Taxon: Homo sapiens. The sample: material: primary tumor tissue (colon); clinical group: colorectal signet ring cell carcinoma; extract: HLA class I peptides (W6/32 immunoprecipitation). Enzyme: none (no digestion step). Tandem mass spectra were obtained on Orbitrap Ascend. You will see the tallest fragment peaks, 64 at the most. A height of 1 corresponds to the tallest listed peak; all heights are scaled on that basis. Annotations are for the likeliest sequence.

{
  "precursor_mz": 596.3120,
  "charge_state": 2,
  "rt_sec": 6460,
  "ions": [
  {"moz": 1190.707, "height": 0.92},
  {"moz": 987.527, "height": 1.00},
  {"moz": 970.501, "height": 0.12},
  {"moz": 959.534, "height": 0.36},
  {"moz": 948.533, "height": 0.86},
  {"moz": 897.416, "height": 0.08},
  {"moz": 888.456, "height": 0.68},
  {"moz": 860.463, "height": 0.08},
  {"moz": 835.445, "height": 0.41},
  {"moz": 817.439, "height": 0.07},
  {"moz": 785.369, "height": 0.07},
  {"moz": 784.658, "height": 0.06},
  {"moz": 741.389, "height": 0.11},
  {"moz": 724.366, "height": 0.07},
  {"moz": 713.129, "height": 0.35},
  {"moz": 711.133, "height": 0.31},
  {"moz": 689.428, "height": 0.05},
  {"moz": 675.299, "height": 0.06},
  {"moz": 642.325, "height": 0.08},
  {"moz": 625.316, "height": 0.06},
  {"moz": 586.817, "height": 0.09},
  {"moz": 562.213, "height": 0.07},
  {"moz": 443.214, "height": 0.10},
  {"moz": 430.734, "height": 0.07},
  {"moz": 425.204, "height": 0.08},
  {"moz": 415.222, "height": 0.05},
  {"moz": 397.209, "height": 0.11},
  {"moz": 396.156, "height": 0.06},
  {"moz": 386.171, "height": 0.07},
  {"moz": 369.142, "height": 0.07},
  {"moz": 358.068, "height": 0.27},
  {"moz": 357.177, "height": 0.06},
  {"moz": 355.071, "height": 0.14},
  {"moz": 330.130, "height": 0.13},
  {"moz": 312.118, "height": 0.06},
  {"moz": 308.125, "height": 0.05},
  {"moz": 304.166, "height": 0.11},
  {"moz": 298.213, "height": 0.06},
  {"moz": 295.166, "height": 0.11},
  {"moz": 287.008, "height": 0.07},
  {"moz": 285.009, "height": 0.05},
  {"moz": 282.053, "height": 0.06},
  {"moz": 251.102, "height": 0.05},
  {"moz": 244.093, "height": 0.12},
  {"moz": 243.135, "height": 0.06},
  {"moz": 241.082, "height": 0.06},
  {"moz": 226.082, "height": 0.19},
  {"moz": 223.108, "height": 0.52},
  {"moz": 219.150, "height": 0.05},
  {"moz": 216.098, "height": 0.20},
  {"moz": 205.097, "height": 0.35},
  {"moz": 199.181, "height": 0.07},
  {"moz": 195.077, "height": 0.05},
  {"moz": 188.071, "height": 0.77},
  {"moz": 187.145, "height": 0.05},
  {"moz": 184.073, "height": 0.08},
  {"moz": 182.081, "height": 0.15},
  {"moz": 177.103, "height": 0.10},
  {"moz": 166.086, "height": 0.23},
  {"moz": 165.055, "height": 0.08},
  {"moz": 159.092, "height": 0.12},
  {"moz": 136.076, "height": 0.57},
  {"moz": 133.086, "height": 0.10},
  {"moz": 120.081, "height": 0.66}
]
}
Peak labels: 205.097 y1 +W, 304.166 y2 +V, 835.445 y6, 948.533 y7 +I, 244.093 b2 +NE, 357.177 b3 +I, 642.325 b5 +ER, 741.389 b6 +V, 888.456 b7 +F, 987.527 b8 +V, 817.439 y6-H2O, 226.082 b2-H2O, 724.366 b6-NH3, 970.501 b8-NH3, 216.098 a2, 860.463 a7, 959.534 a8, 243.135 internal EI, 120.081 F immonium, 159.092 W immonium
Best match: NEIERVFVW
How sure: secure, 99%
Modifications: none
Elemental formula: C56H82N14O15
Monoisotopic mass: 1190.6084 Da
Error: +0.9 ppm
Share of listed intensity explained: 46%
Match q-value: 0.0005
Protein: Protein phosphatase EYA2 (EYA2, O00167)
Taxon: Homo sapiens
Measured neutral mass: 1190.609 Da
Order taken from the database: N1-E2, E4-R5